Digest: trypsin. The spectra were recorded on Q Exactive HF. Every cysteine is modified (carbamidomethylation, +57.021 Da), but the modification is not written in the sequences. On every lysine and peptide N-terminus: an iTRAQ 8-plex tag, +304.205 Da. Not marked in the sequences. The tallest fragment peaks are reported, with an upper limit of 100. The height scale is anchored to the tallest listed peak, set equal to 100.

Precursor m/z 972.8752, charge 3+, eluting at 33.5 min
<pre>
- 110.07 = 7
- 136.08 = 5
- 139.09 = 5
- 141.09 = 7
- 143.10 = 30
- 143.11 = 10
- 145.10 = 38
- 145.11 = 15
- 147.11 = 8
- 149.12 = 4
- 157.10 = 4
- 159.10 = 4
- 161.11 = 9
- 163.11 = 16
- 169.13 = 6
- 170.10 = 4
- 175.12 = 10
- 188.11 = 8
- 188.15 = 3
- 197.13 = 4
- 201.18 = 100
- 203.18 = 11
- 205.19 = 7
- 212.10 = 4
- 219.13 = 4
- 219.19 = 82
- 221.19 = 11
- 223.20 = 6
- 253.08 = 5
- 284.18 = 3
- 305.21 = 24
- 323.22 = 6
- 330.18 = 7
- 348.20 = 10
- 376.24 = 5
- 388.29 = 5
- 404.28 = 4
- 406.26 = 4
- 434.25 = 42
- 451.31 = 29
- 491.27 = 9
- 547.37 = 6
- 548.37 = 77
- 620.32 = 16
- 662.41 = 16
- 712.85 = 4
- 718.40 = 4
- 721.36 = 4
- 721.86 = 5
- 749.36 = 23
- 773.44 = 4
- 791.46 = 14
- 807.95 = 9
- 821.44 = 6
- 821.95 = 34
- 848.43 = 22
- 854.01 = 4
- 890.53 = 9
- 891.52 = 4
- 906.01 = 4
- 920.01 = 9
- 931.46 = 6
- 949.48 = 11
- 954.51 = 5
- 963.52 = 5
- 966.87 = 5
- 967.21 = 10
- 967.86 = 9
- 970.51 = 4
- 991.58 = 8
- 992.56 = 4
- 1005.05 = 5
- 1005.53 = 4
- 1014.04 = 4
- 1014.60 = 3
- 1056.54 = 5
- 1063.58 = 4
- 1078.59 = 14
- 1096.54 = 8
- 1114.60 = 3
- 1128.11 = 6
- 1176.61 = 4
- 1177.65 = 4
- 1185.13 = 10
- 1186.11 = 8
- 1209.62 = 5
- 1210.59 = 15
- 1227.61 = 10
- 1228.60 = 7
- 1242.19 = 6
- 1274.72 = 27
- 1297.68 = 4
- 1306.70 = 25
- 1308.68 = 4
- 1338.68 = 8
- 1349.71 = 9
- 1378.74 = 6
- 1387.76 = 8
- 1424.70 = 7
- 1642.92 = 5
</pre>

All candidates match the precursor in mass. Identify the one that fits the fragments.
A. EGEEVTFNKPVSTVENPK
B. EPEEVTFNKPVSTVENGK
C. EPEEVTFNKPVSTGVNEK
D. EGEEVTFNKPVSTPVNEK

Answer: A
Matched b and y ions per candidate: 26 for A, 3 for B, 3 for C and 20 for D.

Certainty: 99%
Annotated peaks: PV-CO internal (169.13); PV internal (197.13); NP internal (212.10); tag ion (305.21); a1 (406.26); b1 (434.25); y1 (451.31); b2 (491.27); y2 (548.37); b3 (620.32); y3 (662.41); a4 (721.36); b4 (749.36); y4-H2O (773.44); y4 (791.46); b9(2+) (821.95); b5 (848.43); y10(2+) (854.01); y5 (890.53); b11(2+) (920.01); b6-H2O (931.46); b6 (949.48); b12-H2O(2+) (954.51); b12(2+) (963.52); parent-H2O(3+) (966.87); parent-NH3(3+) (967.21); y6 (991.58); b13-H2O(2+) (1005.05); b13-NH3(2+) (1005.53); b13(2+) (1014.04); b14(2+) (1063.58); y7 (1078.59); b7 (1096.54); b15(2+) (1128.11); b16-NH3(2+) (1176.61); b16(2+) (1185.13); b8 (1210.59); y17(2+) (1242.19); y9 (1274.72); b9 (1642.92)